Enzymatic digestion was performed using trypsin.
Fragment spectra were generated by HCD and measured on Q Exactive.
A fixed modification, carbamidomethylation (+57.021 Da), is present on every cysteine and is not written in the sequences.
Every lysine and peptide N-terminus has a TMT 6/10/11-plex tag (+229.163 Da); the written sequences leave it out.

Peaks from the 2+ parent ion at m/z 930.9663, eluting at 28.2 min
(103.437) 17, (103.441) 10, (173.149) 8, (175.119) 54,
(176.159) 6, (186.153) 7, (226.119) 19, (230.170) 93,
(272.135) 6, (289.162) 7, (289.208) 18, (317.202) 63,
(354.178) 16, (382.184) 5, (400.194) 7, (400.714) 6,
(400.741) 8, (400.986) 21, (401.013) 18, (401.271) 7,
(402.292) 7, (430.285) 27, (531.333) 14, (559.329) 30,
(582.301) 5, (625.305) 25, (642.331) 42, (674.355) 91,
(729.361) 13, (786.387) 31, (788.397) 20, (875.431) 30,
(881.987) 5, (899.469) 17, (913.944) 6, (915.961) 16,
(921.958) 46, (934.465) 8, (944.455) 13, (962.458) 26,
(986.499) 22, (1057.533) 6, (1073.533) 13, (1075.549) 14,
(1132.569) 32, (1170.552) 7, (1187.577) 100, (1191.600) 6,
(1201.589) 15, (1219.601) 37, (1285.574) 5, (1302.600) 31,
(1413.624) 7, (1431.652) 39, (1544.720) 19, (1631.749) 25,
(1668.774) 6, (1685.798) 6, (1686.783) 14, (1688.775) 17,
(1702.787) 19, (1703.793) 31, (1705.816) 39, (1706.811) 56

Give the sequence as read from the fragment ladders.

Given a precursor m/z of 930.9663 and a charge of 2+, the neutral mass equals 1859.918 Da.

y series, read from the C-terminus, beginning at water plus a proton (19.018):
y1 175.119: +156.101 = R
y2 289.162: +114.043 = N
y ion 642.331: +353.169 = residues not identified by this step
y ion 729.361: +87.030 = S
y ion 786.387: +57.026 = G
y ion 899.469: +113.082 = L/I
y ion 986.499: +87.030 = S
y ion 1073.533: +87.034 = S
y ion 1187.577: +114.044 = N
y ion 1302.600: +115.023 = D
y ion 1431.652: +129.052 = E
y ion 1544.720: +113.068 = L/I
Subtract the last y ion from the whole peptide (MH+): 316.21 = S with the terminal +229.16

The b series is read from the N-terminus and starts from a proton (1.007):
b1 317.202: +316.195 = S with the terminal +229.16
b2 430.285: +113.083 = L/I
b3 559.329: +129.044 = E
b4 674.355: +115.026 = D
b5 788.397: +114.042 = N
b6 875.431: +87.034 = S
b7 962.458: +87.027 = S
b8 1075.549: +113.091 = L/I
b9 1132.569: +57.020 = G
b10 1219.601: +87.032 = S

Reading, N- to C-terminus: SLEDNSSLGS(353.169 Da)NR (unresolved stretches are given as masses). Mass does not tell L from I, so L stands for either.

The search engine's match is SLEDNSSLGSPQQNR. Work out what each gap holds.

353.169 Da is PQQ, whose residues add up to 353.170.
The whole peptide comes to 1859.918 Da, against 1859.918 measured.

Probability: 99%
Marked peaks:
ion	m/z
y1	175.119
y2	289.162
y5	642.331
y6	729.361
y7	786.387
y8	899.469
y9	986.499
y10	1073.533
y11	1187.577
y12	1302.600
y13	1431.652
y14	1544.720
b1	317.202
b2	430.285
b3	559.329
b4	674.355
b5	788.397
b6	875.431
b7	962.458
b8	1075.549
b9	1132.569
b10	1219.601
y2-NH3	272.135
y3-NH3	400.194
y5-NH3	625.305
y11-NH3	1170.552
y12-NH3	1285.574
y13-H2O	1413.624
b7-H2O	944.455
b8-H2O	1057.533
b10-H2O	1201.589
a1	289.208
a2	402.292
a3	531.333
a7	934.465
a10	1191.600
precursor-H2O++	921.958
int PQ	226.119
int PQQ	354.178
intact tag	230.170